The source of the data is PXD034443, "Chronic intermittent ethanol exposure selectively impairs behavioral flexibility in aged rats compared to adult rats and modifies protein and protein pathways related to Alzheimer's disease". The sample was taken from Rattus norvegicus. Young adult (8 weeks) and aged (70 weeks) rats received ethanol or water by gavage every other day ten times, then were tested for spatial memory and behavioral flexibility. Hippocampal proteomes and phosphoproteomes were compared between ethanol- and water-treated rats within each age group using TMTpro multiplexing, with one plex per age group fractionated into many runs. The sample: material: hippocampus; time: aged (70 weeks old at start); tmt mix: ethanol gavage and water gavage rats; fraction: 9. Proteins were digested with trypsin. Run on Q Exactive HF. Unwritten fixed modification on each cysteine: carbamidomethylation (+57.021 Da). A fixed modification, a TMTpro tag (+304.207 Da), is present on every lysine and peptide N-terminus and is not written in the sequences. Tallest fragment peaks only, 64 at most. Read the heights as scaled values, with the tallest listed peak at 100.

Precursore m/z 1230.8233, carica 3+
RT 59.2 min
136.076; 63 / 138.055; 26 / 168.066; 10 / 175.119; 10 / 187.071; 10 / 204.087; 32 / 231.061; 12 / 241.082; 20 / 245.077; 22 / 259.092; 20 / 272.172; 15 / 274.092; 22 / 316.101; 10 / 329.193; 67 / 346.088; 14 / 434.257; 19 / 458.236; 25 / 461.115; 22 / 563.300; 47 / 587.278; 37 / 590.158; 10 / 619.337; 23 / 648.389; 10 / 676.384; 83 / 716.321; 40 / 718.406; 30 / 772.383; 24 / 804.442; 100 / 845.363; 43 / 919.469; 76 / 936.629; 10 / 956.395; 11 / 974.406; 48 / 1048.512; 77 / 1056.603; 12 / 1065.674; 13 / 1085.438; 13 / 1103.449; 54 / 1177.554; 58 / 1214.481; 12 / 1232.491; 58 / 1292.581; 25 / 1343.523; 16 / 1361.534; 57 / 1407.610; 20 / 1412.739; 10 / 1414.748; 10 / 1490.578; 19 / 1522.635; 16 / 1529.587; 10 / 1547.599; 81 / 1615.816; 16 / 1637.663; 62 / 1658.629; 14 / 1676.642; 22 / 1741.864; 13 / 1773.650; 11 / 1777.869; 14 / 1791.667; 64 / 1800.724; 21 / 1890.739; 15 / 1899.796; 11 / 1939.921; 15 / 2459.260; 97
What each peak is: 136.076 Y immonium | 175.119 y1 | 187.071 EG internal | 231.061 DD internal | 241.082 EE-H2O internal | 245.077 DE internal | 259.092 EE internal | 272.172 y2 | 329.193 y3 | 346.088 DDD internal | 434.257 b1 | 458.236 y4 | 461.115 DDDD internal | 563.300 b2 | 587.278 y5 | 648.389 a3 | 676.384 b3 | 716.321 y6 | 804.442 b4 | 845.363 y7 | 919.469 b5 | 956.395 y8-H2O | 974.406 y8 | 1048.512 b6 | 1085.438 y9-H2O | 1103.449 y9 | 1177.554 b7 | 1214.481 y10-H2O | 1232.491 y10 | 1292.581 b8 | 1343.523 y11-H2O | 1361.534 y11 | 1407.610 b9 | 1490.578 y12 | 1522.635 b10 | 1529.587 y13-H2O | 1547.599 y13 | 1637.663 b11 | 1658.629 y14-H2O | 1676.642 y14 | 1773.650 y15-H2O | 1791.667 y15 | 1800.724 b12 | 1890.739 y16 | 1899.796 b13
Putative IDs:
  EEIQDEEDDDDYVDEGEEEEEEEEEGPR (99%)
PTMs: only the fixed ones
Precursor mass error: +0.3 ppm
Explained intensity: 80%
Backbone bonds with an ion: 27 of 27
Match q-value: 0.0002
From protein: Acidic leucine-rich nuclear phosphoprotein 32 family member E (Anp32e, Q5XIE0)
Residues: 214-241
Species: Rattus norvegicus
Observed mass: 3689.448 Da
Residues whose order the peaks leave open: none